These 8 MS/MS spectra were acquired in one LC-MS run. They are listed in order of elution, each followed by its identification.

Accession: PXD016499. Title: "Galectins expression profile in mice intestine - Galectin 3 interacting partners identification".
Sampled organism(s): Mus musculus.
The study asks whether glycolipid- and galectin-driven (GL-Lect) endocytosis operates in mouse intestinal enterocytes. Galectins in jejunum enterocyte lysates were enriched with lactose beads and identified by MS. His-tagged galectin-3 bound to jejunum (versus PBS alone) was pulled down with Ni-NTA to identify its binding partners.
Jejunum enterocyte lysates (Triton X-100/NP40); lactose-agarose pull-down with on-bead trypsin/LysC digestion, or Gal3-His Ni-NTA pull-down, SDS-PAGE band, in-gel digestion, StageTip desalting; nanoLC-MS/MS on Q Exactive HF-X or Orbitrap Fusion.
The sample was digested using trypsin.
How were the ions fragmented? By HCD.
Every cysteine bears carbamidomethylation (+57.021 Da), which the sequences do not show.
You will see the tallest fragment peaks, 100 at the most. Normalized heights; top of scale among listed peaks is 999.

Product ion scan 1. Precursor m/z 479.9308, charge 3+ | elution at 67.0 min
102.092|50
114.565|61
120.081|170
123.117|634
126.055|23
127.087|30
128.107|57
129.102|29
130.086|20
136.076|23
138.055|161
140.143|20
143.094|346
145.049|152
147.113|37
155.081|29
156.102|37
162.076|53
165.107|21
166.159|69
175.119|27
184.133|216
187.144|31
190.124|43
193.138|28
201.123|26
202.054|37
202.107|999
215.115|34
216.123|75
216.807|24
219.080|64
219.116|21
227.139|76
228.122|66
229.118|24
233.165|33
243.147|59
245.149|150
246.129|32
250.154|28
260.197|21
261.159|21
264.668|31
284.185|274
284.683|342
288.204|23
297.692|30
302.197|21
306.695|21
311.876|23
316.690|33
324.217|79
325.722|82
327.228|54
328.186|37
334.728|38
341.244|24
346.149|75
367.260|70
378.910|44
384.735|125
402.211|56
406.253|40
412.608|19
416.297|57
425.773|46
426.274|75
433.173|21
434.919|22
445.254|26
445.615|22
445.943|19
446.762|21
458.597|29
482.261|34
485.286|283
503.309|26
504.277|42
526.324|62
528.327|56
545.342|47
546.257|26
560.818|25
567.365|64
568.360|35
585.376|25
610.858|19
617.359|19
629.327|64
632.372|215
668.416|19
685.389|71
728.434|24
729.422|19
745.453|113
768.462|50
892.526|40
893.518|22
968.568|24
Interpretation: AM[Oxidation]VDLFLSELRK (prob. 0.90)
PTMs: oxidation on M2
Molecular formula: C64H108N16O19S
Calculated mass: 1436.7697 Da
Share of listed intensity explained: 15%
Protein: Myosin XVB (Myo15b, I7HPW8)
Assigned peaks:
y1	147.113
y3	416.297
y4	545.342
y5	632.372
y5++	316.690
y6	745.453
y7	892.526
y7++	446.762
y8++	503.309
y9++	560.818
b2	219.080
b4	433.173
b5	546.257
y1-H2O	129.102
y1-NH3	130.086
y6-NH3	728.434
b2-CH4SO	155.081
b5-CH4SO	482.261
b6-CH4SO	629.327
precursor-CH4SO+++	458.597
immonium F	120.081

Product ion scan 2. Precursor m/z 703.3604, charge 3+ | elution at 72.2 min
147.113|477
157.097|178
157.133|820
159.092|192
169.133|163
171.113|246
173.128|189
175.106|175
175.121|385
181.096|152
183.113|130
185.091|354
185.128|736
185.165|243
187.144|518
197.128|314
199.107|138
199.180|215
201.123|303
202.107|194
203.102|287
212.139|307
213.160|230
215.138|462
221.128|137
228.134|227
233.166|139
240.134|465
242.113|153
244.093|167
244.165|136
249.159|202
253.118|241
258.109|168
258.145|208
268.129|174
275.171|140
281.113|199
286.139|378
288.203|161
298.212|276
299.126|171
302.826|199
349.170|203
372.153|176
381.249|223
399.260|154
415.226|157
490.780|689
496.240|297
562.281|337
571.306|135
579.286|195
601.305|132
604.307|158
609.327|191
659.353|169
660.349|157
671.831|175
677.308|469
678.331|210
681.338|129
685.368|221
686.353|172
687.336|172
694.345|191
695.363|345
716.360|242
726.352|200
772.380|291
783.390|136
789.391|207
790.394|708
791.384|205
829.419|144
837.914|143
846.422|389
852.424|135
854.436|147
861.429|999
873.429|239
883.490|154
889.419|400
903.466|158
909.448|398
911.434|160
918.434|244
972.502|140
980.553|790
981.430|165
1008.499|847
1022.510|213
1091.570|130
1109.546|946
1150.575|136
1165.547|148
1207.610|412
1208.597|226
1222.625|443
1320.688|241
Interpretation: TTTLNEQLGQIHYIFSDK (prob. 0.99)
PTMs: none
Molecular formula: C94H146N24O31
Calculated mass: 2107.0586 Da
Share of listed intensity explained: 18%
Protein: Phospholipid-transporting ATPase IC (Atp8b1, Q148W0)
Assigned peaks:
y1	147.113
y3	349.170
y4	496.240
y5	609.327
y6	772.380
y7	909.448
y9	1150.575
y10	1207.610
y10++	604.307
y11	1320.688
y13++	789.391
y14++	846.422
b2	203.102
y12-NH3++	716.360
y14-NH3++	837.914
b2-H2O	185.091
b3-H2O	286.139
a2	175.106
Further peaks fit a co-eluting peptide: AILTFALDSAEQK (2+), giving b2 185.128, y2 275.171, b3 298.212, b4 399.260, y5 562.281, y6 677.308, y7 790.394, y8 861.429, y9 1008.499, y10 1109.546, y11 1222.625

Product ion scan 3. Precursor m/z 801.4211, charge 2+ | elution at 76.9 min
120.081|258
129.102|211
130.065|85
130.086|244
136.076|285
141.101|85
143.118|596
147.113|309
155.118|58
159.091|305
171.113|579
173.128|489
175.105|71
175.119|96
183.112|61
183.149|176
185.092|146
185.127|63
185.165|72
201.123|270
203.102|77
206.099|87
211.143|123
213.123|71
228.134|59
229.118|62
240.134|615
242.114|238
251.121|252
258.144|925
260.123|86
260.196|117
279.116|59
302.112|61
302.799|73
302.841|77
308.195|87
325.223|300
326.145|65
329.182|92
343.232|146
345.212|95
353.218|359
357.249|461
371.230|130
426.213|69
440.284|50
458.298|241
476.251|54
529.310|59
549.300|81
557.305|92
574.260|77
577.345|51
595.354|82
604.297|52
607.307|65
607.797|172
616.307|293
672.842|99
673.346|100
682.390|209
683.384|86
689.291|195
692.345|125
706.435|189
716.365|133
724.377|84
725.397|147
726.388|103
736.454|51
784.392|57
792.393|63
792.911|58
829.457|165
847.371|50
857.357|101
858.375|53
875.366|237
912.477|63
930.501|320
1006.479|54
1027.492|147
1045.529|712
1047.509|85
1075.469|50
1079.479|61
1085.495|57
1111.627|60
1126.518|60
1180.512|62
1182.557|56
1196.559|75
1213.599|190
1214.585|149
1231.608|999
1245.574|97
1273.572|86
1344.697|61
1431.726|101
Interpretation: GLSIWDTFSHTPLK (prob. 0.99)
PTMs: none
Molecular formula: C75H112N18O21
Calculated mass: 1600.8249 Da
Share of listed intensity explained: 65%
Protein: Lactase/phlorizin hydrolase (Lct, F8VPT3)
Assigned peaks:
y1	147.113
y2	260.196
y3	357.249
y4	458.298
y5	595.354
y6	682.390
y7	829.457
y8	930.501
y9	1045.529
y10	1231.608
y10++	616.307
y11	1344.697
y12	1431.726
y12++	716.365
b2	171.113
b3	258.144
b4	371.230
b5	557.305
y1-H2O	129.102
y1-NH3	130.086
y4-H2O	440.284
y5-H2O	577.345
y10-H2O	1213.599
y10-NH3	1214.585
y10-H2O++	607.307
y10-NH3++	607.797
b3-H2O	240.134
b4-H2O	353.218
a2	143.118
a4	343.232
a5	529.310
precursor-NH3++	792.911
int. LS-CO	173.128
int. LS-H2O	183.112
int. PL-CO	183.149
int. LS	201.123
int. PL	211.143
int. WD	302.112
int. SHT	326.145
immonium F	120.081
immonium W	159.091

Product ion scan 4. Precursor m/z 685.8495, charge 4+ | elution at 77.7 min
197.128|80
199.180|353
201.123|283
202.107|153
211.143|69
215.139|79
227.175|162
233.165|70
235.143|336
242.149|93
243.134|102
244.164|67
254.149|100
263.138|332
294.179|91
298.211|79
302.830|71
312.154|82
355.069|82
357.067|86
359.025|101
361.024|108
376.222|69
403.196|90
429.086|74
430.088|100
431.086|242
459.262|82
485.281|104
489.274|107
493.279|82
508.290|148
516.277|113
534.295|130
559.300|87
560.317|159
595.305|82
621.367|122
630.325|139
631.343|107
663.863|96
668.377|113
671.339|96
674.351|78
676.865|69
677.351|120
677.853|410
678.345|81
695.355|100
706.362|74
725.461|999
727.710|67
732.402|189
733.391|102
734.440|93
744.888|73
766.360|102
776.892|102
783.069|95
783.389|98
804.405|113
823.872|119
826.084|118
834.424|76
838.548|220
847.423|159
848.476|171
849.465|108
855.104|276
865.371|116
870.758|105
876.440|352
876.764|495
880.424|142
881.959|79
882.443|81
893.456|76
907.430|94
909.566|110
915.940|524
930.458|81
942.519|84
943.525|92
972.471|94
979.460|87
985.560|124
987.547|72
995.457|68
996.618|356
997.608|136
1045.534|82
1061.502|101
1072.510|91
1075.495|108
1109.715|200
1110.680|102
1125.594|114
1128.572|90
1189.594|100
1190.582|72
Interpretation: ISETEFRDPIYSIGM[Oxidation]HNLLAYVR (prob. 0.90)
PTMs: oxidation on M15
Molecular formula: C123H190N32O37S
Calculated mass: 2739.3690 Da
Share of listed intensity explained: 18%
Protein: Interferon induced protein with tetratricopeptide repeats 1B like 2 (Ifit1bl2, Q3U687)
Assigned peaks:
y4	508.290
y5	621.367
y6	734.440
y7	848.476
y8	985.560
y8++	493.279
y10	1189.594
y10++	595.305
y12++	695.355
y13++	776.892
y15++	881.959
y18+++	727.710
y20+++	804.405
y21+++	847.423
y22+++	876.440
b2	201.123
b9	1075.495
y16-H2O++	930.458
b3-H2O	312.154
b17-NH3++	995.457

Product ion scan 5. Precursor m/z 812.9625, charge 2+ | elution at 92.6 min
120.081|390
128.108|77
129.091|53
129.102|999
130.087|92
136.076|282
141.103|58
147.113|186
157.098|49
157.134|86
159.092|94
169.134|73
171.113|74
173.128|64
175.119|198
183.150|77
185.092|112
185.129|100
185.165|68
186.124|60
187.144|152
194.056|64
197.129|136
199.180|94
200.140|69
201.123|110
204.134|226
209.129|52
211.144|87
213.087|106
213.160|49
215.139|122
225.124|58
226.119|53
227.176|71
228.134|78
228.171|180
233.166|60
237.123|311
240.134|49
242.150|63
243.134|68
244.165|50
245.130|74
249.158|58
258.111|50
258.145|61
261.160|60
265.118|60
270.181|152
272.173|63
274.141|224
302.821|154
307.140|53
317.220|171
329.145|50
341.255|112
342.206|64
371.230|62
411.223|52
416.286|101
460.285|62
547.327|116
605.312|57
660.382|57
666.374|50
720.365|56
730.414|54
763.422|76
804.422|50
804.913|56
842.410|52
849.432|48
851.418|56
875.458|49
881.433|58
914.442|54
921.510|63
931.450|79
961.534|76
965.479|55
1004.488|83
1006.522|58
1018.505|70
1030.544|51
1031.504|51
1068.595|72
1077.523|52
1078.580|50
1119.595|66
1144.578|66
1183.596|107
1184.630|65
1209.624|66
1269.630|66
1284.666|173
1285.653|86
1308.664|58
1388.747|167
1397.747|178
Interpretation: VKLTDFNFLMVLGK (prob. 0.99)
PTMs: none
Molecular formula: C77H125N17O19S
Calculated mass: 1623.9058 Da
Share of listed intensity explained: 37%
Protein: Protein kinase C alpha type (Prkca, P20444)
Assigned peaks:
y1	147.113
y2	204.134
y3	317.220
y4	416.286
y5	547.327
y8	921.510
y9	1068.595
y10	1183.596
y11	1284.666
y12	1397.747
y13++	763.422
b2	228.171
b3	341.255
b9	1078.580
b10	1209.624
b10++	605.312
y1-H2O	129.102
y1-NH3	130.087
y2-H2O	186.124
b2-NH3	211.144
int. VLG	270.181
immonium F	120.081

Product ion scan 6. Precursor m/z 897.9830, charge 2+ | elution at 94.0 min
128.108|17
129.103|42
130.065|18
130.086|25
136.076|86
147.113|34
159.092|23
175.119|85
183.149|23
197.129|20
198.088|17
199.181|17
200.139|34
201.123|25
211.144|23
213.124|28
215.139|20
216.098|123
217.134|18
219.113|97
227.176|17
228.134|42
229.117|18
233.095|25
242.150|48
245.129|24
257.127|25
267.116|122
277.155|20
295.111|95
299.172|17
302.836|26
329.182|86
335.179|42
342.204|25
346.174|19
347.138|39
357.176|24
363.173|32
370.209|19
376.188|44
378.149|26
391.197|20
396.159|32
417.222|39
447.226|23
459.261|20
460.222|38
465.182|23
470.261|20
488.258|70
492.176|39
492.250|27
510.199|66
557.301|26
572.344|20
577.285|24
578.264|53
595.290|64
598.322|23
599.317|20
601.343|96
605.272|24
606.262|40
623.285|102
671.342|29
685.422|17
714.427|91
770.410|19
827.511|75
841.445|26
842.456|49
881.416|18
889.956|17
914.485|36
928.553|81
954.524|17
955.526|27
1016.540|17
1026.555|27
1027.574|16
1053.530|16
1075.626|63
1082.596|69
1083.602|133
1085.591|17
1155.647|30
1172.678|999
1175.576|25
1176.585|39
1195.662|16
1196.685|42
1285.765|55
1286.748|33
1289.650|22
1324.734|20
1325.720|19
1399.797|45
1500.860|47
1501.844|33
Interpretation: YMTNLPFTLILANQR (prob. 0.99)
PTMs: none
Molecular formula: C82H131N21O22S
Calculated mass: 1793.9498 Da
Share of listed intensity explained: 64%
Protein: Rho GTPase-activating protein 5 (Arhgap5, P97393)
Assigned peaks:
y1	175.119
y3	417.222
y4	488.258
y5	601.343
y6	714.427
y7	827.511
y8	928.553
y9	1075.626
y10	1172.678
y11	1285.765
y12	1399.797
y13	1500.860
b2	295.111
b3	396.159
b4	510.199
b5	623.285
y10-NH3	1155.647
b3-H2O	378.149
b5-H2O	605.272
b5-NH3	606.262
a2	267.116
a5	595.290
int. LP-CO	183.149
int. TL-H2O	197.129
int. TN-H2O	198.088
int. LI-CO	199.181
int. NL-CO	200.139
int. LP	211.144
int. TL	215.139
int. TN	216.098
int. PF-CO	217.134
int. LI	227.176
int. NL	228.134
int. MT	233.095
int. PF	245.129
int. LAN	299.172
int. TNL	329.182
int. PFT	346.174
int. MTN	347.138
int. LPFT	459.261
int. MTNL	460.222
int. PFTLI	572.344
immonium Y	136.076
Further peaks fit a co-eluting peptide: LDLQQIGALAVNPLGDR (2+), giving b2 229.117, b3 342.204, b4 470.261, y5 557.301, b5 598.322, y7 770.410, y11 1082.596

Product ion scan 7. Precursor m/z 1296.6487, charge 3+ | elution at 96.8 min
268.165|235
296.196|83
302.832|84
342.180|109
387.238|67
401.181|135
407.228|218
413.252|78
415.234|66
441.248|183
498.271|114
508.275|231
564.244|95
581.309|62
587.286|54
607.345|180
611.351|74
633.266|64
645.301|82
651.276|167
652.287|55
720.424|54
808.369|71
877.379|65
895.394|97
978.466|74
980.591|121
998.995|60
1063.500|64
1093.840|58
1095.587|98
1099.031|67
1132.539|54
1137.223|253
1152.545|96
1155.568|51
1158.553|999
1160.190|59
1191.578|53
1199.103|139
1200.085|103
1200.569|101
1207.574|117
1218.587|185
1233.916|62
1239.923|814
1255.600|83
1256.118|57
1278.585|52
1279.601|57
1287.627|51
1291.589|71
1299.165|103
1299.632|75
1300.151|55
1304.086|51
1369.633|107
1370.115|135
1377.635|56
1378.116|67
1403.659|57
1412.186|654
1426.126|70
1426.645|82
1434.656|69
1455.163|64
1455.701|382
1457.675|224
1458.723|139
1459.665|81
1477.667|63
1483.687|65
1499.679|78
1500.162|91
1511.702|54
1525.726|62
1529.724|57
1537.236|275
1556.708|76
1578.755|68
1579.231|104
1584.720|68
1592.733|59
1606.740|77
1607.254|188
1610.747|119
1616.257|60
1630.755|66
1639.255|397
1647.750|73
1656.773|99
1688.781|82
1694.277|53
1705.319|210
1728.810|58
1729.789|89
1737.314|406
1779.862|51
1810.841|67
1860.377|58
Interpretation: GIPFPVGM[Oxidation]YSPESLSLAENTSNVRDDDIFIVTYPK (prob. 0.90)
PTMs: oxidation on M8
Molecular formula: C175H267N41O57S
Calculated mass: 3886.8975 Da
Share of listed intensity explained: 53%
Protein: Sulfotransferase 2B1 (Sult2b1, O35400)
Assigned peaks:
y3	407.228
y4	508.275
y5	607.345
y6	720.424
y8	980.591
y9	1095.587
y17++	998.995
y18++	1063.500
y19++	1099.031
y20++	1155.568
y21++	1199.103
y23++	1299.165
y25++	1412.186
y26++	1455.701
y27++	1537.236
y28++	1610.747
y29++	1639.255
y30++	1688.781
y31++	1737.314
y32++	1810.841
y32+++	1207.574
y33+++	1239.923
b3	268.165
b4	415.234
b6	611.351
b9	978.466
b12	1291.589
b15	1578.755
b29++	1584.720
y25-NH3++	1403.659
y29-NH3++	1630.755
y31-CH4SO++	1705.319
y31-NH3++	1728.810
a4	387.238
int. PFP	342.180
int. PVGM[Oxidation]	401.181
int. PFPV	441.248
int. PVGM[Oxidation]Y	564.244
int. PFPVGM[Oxidation]	645.301
int. PVGM[Oxidation]YS	651.276

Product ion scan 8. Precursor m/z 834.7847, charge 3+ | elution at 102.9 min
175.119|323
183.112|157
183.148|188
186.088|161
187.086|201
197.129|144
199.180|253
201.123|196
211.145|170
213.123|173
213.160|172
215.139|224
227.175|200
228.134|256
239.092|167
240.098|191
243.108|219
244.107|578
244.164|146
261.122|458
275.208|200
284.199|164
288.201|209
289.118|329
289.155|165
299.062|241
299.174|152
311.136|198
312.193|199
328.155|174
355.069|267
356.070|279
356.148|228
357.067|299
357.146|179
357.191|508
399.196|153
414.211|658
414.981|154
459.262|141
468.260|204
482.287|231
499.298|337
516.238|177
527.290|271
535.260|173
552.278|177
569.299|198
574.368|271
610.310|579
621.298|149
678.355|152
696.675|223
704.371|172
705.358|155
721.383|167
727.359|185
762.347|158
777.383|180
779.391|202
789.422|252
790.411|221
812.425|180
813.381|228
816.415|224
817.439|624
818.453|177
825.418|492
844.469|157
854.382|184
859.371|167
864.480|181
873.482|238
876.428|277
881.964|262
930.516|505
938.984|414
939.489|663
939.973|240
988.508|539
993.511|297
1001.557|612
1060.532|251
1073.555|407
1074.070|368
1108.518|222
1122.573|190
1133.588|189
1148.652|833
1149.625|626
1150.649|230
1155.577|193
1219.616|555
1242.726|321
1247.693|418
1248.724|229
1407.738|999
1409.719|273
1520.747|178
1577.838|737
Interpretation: GLWGLVNNAGICVFAINEWLKK (prob. 0.98)
PTMs: only the fixed ones
Molecular formula: C117H180N30O29S
Calculated mass: 2501.3253 Da
Share of listed intensity explained: 28%
Protein: Retinol dehydrogenase 7 (Rdh7, O88451)
Assigned peaks:
y2	275.208
y4	574.368
y9	1148.652
y10	1247.693
y11	1407.738
y11++	704.371
y13	1577.838
y13++	789.422
y15++	881.964
y16++	938.984
y17++	988.508
b3	357.191
b4	414.211
b5	527.290
a5	499.298
int. NAG	243.108
int. VNNA	399.196
y16++ iso1	939.489